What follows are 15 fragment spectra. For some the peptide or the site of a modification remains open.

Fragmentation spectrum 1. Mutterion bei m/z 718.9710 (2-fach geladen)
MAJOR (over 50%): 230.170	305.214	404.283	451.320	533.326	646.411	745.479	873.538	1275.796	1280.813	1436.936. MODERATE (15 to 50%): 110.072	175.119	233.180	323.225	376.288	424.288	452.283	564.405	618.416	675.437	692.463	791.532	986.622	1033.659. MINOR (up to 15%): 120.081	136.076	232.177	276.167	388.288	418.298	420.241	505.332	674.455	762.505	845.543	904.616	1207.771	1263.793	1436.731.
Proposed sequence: (tmtpro)-VELVQLK(tmtpro) (confidence 99%)
Fragment annotation: {"y1": 451.320, "y2": 564.405, "y3": 692.463, "y4": 791.532, "y5": 904.616, "y6": 1033.659, "b1": 404.283, "b2": 533.326, "b3": 646.411, "b4": 745.479, "b5": 873.538, "b6": 986.622, "y3-H2O": 674.455, "y3-NH3": 675.437, "a1": 376.288, "a2": 505.332, "a3": 618.416, "a5": 845.543, "prec": 1436.936, "cleaved tag": 305.214}

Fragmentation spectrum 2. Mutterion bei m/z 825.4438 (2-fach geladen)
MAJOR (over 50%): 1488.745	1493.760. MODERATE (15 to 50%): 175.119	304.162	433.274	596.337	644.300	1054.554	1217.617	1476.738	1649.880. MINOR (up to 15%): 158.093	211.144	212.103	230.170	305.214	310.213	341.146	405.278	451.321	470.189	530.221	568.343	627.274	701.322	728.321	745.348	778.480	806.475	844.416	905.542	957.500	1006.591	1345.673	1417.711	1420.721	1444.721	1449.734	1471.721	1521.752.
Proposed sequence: (tmtpro)-QYPLVTPNEER (confidence 99%)
Fragment annotation: {"y1": 175.119, "y2": 304.162, "y5": 644.300, "y6": 745.348, "y7": 844.416, "y8": 957.500, "y9": 1054.554, "y10": 1217.617, "b1": 433.274, "b2": 596.337, "b4": 806.475, "b5": 905.542, "b6": 1006.591, "y1-NH3": 158.093, "y4-NH3": 530.221, "y5-NH3": 627.274, "y6-NH3": 728.321, "a1": 405.278, "a2": 568.343, "a4": 778.480, "prec": 1649.880, "internal PL": 211.144, "internal PN": 212.103, "internal PLV": 310.213, "internal PNE": 341.146, "internal PNEE": 470.189, "cleaved tag": 305.214}

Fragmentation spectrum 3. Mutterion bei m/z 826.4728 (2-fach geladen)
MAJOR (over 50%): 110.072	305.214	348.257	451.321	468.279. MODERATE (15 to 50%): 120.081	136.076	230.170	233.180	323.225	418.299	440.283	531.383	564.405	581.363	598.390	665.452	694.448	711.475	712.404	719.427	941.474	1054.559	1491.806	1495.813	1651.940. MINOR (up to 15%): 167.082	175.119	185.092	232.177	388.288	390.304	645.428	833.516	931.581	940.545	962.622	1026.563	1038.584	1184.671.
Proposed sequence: (tmtpro)-YLMDNLFK(tmtpro) (confidence 99%)
Fragment annotation: {"y1": 451.321, "y2": 598.390, "y3": 711.475, "y5": 940.545, "y7": 1184.671, "b1": 468.279, "b2": 581.363, "b3": 712.404, "b5": 941.474, "b6": 1054.559, "y3-NH3": 694.448, "a1": 440.283, "a6": 1026.563, "prec": 1651.940, "immonium F": 120.081, "immonium Y": 136.076, "cleaved tag": 305.214}

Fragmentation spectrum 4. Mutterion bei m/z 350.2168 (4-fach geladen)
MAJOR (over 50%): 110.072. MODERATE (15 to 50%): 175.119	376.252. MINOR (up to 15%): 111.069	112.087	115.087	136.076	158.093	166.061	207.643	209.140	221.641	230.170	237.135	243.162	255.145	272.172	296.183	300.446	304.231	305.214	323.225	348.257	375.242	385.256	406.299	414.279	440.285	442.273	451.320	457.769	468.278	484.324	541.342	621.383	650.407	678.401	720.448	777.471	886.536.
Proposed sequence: (tmtpro)-HVHVHVLPR (confidence 99%)
Fragment annotation: {"y1": 175.119, "y2": 272.172, "y3": 385.256, "y4": 484.324, "y5": 621.383, "y6": 720.448, "b1": 442.273, "b1++": 221.641, "b2": 541.342, "b3": 678.401, "b4": 777.471, "b5++": 457.769, "y1-NH3": 158.093, "y2-NH3": 255.145, "a1": 414.279, "a3": 650.407, "internal VH-CO": 209.140, "internal VH": 237.135, "immonium H": 110.072, "immonium R-NH3": 112.087, "cleaved tag": 305.214}

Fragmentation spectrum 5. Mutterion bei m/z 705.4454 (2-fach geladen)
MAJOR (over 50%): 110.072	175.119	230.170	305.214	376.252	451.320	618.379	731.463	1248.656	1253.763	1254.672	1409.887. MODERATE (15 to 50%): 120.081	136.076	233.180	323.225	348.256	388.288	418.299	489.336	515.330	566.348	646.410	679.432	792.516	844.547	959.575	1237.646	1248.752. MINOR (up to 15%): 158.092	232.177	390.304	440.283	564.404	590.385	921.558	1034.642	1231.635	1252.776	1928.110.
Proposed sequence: (tmtpro)-ALEILDK(tmtpro) (confidence 50%); or (tmtpro)-AIELLDK(tmtpro) (confidence 50%)
The I/L forms fit the peaks equally well.
Fragment annotation under the best match: {"y1": 451.320, "y2": 566.348, "y3": 679.432, "y4": 792.516, "y5": 921.558, "y6": 1034.642, "b1": 376.252, "b2": 489.336, "b3": 618.379, "b4": 731.463, "b5": 844.547, "b6": 959.575, "a1": 348.256, "a3": 590.385, "prec": 1409.887, "cleaved tag": 305.214}

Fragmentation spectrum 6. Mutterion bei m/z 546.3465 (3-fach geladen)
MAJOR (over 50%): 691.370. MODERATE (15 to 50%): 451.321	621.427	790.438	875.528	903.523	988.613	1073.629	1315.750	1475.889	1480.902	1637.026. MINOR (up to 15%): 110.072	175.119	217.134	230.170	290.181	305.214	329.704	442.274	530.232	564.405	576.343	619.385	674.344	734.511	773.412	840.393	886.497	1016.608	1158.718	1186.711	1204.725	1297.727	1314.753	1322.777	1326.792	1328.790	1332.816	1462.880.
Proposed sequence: (tmtpro)-RDDVLIGLK(tmtpro) (confidence 99%)
Fragment annotation: {"y1": 451.321, "y2": 564.405, "y3": 621.427, "y4": 734.511, "b2": 576.343, "b3": 691.370, "b4": 790.438, "b5": 903.523, "b6": 1016.608, "b7": 1073.629, "b8": 1186.711, "b3-NH3": 674.344, "b4-NH3": 773.412, "b5-NH3": 886.497, "a5": 875.528, "a6": 988.613, "a8": 1158.718, "prec": 1637.026, "cleaved tag": 305.214}

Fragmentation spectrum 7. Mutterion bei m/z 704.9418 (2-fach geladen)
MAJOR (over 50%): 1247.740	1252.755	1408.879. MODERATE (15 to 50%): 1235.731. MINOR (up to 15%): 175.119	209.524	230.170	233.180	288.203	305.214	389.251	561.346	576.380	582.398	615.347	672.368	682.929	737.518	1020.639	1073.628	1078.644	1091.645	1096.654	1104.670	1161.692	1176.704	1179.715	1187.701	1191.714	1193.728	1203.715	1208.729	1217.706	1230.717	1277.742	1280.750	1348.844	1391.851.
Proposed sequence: (tmtpro)-K(tmtpro)GPETLR (confidence 90%)
Fragment annotation: {"y1": 175.119, "y2": 288.203, "y3": 389.251, "y5": 615.347, "y6": 672.368, "b1": 737.518, "b4": 1020.639, "b5++": 561.346, "prec": 1408.879, "cleaved tag": 305.214}

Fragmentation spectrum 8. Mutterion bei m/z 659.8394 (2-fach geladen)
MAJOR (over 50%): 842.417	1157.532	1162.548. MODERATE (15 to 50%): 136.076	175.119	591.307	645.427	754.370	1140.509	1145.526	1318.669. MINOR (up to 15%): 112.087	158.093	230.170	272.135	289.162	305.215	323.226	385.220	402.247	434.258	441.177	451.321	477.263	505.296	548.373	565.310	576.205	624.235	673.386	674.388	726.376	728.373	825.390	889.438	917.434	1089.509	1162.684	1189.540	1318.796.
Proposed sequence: (tmtpro)-GDNYYLNR (confidence 99%)
Fragment annotation: {"y1": 175.119, "y2": 289.162, "y3": 402.247, "y4": 565.310, "y5": 728.373, "y6": 842.417, "b2": 477.263, "b3": 591.307, "b4": 754.370, "b5": 917.434, "y1-NH3": 158.093, "y2-NH3": 272.135, "y3-NH3": 385.220, "y6-NH3": 825.390, "a4": 726.376, "a5": 889.438, "prec": 1318.669, "internal NYY": 441.177, "immonium R-NH3": 112.087, "immonium Y": 136.076, "cleaved tag": 305.215}

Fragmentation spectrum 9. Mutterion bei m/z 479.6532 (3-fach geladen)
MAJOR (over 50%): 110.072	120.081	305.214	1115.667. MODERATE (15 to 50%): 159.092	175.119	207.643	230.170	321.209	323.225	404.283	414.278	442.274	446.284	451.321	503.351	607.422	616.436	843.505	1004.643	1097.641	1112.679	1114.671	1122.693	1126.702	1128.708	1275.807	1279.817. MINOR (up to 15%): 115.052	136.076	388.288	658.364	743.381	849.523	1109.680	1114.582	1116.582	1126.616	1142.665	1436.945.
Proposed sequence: (tmtpro)-VVLVDRK(tmtpro) (confidence 90%)
Fragment annotation: {"y1": 451.321, "y2": 607.422, "b1": 404.283, "b2": 503.351, "b3": 616.436, "prec": 1436.945, "cleaved tag": 305.214}

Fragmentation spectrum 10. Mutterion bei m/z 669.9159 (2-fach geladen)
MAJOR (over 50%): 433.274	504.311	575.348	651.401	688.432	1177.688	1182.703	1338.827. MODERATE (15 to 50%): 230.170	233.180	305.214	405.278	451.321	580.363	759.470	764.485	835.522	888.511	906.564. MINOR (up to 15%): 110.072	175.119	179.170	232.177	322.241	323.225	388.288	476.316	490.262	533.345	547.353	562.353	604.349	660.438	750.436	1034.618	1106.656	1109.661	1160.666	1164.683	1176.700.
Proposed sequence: (tmtpro)-QAAIAEK(tmtpro) (confidence 99%)
Fragment annotation: {"y1": 451.321, "y2": 580.363, "y3": 651.401, "y4": 764.485, "y5": 835.522, "y6": 906.564, "b1": 433.274, "b2": 504.311, "b3": 575.348, "b4": 688.432, "b5": 759.470, "b6": 888.511, "y2-H2O": 562.353, "a1": 405.278, "a2": 476.316, "a3": 547.353, "a4": 660.438, "prec": 1338.827, "cleaved tag": 305.214}

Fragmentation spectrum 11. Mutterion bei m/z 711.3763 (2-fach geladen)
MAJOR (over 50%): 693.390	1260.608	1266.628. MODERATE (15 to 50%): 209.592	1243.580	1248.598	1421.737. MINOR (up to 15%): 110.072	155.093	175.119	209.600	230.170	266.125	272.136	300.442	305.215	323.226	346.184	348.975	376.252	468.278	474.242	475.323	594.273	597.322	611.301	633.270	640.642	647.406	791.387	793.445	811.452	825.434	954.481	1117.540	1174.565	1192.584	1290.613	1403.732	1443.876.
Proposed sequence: (tmtpro)-YEITHQGNR (confidence 99%)
Fragment annotation: {"y1": 175.119, "y3": 346.184, "y4": 474.242, "y5": 611.301, "y7": 825.434, "y8": 954.481, "b1": 468.278, "b2": 597.322, "b4": 811.452, "y2-NH3": 272.136, "y5-NH3": 594.273, "b4-H2O": 793.445, "immonium H": 110.072, "cleaved tag": 305.215}

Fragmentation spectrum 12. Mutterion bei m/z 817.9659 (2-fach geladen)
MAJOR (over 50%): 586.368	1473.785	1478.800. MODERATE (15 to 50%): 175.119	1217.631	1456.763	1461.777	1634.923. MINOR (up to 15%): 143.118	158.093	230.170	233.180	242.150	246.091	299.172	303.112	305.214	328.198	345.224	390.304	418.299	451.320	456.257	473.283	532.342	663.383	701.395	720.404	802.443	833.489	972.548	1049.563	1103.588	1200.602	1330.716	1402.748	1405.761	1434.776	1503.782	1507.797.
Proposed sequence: (tmtpro)-LNMGITDLQGLR (confidence 99%)
Fragment annotation: {"y1": 175.119, "y3": 345.224, "y4": 473.283, "y5": 586.368, "y6": 701.395, "y7": 802.443, "y9": 972.548, "y10": 1103.588, "y11": 1217.631, "b1": 418.299, "b2": 532.342, "b3": 663.383, "b4": 720.404, "b5": 833.489, "b7": 1049.563, "y1-NH3": 158.093, "y3-NH3": 328.198, "y4-NH3": 456.257, "y11-NH3": 1200.602, "a1": 390.304, "prec": 1634.923, "internal LQ": 242.150, "internal NM": 246.091, "internal LQG": 299.172, "internal NMG": 303.112, "cleaved tag": 305.214}

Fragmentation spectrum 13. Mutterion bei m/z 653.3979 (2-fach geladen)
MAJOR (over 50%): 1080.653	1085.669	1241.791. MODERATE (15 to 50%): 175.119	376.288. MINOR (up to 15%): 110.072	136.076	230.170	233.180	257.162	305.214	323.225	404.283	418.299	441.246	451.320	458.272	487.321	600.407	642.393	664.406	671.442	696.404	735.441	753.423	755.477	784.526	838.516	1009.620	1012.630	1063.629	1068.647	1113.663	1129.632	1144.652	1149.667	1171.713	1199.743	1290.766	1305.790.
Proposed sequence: (tmtpro)-VM(ox)LALPSVR (confidence 99%)
Fragment annotation: {"y1": 175.119, "y4": 458.272, "y6": 642.393, "y7": 755.477, "b1": 404.283, "b3": 664.406, "b4": 735.441, "y2-NH3": 257.162, "y4-NH3": 441.246, "y8-CH4SO": 838.516, "b2-CH4SO": 487.321, "b3-CH4SO": 600.407, "b4-CH4SO": 671.442, "b5-CH4SO": 784.526, "b8-H2O": 1113.663, "a1": 376.288, "prec": 1305.790, "cleaved tag": 305.214}

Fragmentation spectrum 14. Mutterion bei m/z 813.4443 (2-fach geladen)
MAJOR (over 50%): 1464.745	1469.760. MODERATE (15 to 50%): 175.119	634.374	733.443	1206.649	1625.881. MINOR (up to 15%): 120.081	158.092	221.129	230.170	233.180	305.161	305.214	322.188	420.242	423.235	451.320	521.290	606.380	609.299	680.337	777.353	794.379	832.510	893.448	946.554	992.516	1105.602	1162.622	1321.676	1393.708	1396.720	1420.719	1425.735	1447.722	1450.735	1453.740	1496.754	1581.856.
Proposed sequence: (tmtpro)-DTIVVNAGETFR (confidence 99%)
Fragment annotation: {"y1": 175.119, "y2": 322.188, "y3": 423.235, "y5": 609.299, "y6": 680.337, "y7": 794.379, "y8": 893.448, "y9": 992.516, "y10": 1105.602, "y11": 1206.649, "b1": 420.242, "b2": 521.290, "b3": 634.374, "b4": 733.443, "b5": 832.510, "b6": 946.554, "y1-NH3": 158.092, "y2-NH3": 305.161, "y7-NH3": 777.353, "a3": 606.380, "prec": 1625.881, "immonium F": 120.081, "cleaved tag": 305.214}

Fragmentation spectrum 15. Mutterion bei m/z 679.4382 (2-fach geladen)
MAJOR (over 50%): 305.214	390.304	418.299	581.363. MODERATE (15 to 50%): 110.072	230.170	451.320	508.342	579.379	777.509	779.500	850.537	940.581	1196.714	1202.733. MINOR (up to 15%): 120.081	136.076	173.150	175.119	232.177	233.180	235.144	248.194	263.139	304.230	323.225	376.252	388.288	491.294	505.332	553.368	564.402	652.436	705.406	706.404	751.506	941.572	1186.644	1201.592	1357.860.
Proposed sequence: (tmtpro)-IYVVAGK(tmtpro) (confidence 90%)
Fragment annotation: {"y1": 451.320, "y2": 508.342, "y3": 579.379, "y5": 777.509, "y6": 940.581, "b1": 418.299, "b2": 581.363, "b4": 779.500, "b5": 850.537, "a1": 390.304, "a2": 553.368, "a3": 652.436, "a4": 751.506, "internal YV-CO": 235.144, "internal YV": 263.139, "immonium Y": 136.076, "cleaved tag": 305.214}

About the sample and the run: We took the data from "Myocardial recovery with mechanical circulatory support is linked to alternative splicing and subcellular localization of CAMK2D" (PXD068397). The material is from Homo sapiens. Peptides were generated by digestion with trypsin. Instrument of acquisition: Q Exactive HF-X. Peaks come from MaxQuant's processed lists, in which most multiply charged fragments are given as 1+.